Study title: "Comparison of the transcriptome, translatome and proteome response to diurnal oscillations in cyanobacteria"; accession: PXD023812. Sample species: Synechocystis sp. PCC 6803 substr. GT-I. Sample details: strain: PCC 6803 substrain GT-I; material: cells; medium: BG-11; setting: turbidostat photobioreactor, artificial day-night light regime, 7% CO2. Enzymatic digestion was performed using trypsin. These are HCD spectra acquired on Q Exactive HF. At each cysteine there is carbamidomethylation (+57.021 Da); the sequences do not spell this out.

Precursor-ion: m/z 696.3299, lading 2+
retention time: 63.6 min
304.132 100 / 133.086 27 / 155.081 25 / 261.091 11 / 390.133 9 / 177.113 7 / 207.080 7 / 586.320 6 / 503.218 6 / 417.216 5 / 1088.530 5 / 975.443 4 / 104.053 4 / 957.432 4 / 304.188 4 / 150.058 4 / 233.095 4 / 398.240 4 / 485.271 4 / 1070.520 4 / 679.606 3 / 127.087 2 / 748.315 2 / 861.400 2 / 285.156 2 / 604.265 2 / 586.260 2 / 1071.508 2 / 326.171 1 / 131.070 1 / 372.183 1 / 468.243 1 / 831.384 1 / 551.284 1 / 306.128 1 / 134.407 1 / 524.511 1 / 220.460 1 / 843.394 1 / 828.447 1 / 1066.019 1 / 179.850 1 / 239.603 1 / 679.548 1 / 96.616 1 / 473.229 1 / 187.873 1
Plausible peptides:
* MEELTSGLNLPGM [0.99]
Mods: none
Matched intensity: 74%
Cleavages seen: 10 of 12
Source protein: Nucleoid-associated protein slr1847 (slr1847, P73057)
Position in protein: 102-114
Organism: Synechocystis sp.
Fragment ions: 104.053 is immonium M; 127.087 is internal PG-CO; 150.058 is y1+; 155.081 is internal PG; 207.080 is y2+; 233.095 is a2+; 261.091 is b2+; 285.156 is internal GLN; 304.132 is y3+; 390.133 is b3+; 398.240 is internal GLNL; 417.216 is y4+; 503.218 is b4+; 604.265 is b5+; 748.315 is b7+; 843.394 is b8-H2O+; 861.400 is b8+; 957.432 is b9-H2O+; 975.443 is b9+; 1070.520 is b10-H2O+; 1071.508 is b10-NH3+; 1088.530 is b10+